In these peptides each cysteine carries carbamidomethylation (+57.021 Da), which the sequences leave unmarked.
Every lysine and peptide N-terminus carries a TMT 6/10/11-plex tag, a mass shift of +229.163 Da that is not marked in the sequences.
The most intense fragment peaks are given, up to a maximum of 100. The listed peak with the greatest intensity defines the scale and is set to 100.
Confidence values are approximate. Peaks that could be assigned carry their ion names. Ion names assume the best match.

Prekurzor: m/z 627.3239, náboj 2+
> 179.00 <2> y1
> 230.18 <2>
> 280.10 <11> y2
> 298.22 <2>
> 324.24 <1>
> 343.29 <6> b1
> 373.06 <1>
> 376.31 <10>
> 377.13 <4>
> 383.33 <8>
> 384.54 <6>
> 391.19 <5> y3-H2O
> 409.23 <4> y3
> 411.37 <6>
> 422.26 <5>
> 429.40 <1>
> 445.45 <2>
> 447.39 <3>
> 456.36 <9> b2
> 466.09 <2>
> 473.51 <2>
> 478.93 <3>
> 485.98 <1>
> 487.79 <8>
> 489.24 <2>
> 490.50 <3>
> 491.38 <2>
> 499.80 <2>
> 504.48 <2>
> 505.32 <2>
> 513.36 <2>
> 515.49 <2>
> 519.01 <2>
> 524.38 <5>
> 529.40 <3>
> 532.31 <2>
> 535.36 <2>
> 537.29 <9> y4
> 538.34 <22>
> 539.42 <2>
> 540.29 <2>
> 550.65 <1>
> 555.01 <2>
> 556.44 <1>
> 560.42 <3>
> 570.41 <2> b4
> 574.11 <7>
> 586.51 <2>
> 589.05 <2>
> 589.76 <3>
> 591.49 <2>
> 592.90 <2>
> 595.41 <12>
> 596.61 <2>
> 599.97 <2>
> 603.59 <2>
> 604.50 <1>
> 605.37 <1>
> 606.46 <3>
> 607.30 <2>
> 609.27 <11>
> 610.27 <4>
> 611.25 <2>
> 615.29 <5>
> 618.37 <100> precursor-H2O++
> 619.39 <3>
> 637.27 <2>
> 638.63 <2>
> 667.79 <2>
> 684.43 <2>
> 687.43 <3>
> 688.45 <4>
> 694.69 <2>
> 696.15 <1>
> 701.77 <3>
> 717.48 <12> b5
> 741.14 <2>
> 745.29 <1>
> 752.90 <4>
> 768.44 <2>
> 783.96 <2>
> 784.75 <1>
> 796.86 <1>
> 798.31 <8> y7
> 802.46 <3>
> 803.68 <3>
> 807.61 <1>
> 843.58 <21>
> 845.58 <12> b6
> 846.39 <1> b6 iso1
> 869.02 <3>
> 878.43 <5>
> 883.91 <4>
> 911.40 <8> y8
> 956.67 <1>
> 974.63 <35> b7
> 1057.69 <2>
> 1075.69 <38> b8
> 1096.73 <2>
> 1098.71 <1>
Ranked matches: {"LLGGFQETC": "99%"}
Modifications: only the fixed ones; Formula: C52[13C]4H89N12[15N]O17S; Intensity explained: 48%; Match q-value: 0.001; Precursor neutral mass: 1252.633 Da; Specificity: one end was not made by the enzyme; Order taken from the database: none

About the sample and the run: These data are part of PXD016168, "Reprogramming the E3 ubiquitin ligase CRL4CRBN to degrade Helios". Organism(s): Homo sapiens. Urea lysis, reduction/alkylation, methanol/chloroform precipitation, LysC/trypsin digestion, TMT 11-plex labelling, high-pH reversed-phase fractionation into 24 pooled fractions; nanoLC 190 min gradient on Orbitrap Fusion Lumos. Sample conditions: run type: fraction series; strain: Jurkat; material: cells; health: T-cell acute lymphoblastic leukemia cell line; time: 4 hours; tmt channels: vehicle (DMSO) x3, ALV1 1 µM, ALV2 1 µM; fraction: 15. Enzyme used for proteolysis: trypsin. Measured on Orbitrap Fusion Lumos (CID). Fragment m/z values are accurate only to about 0.5.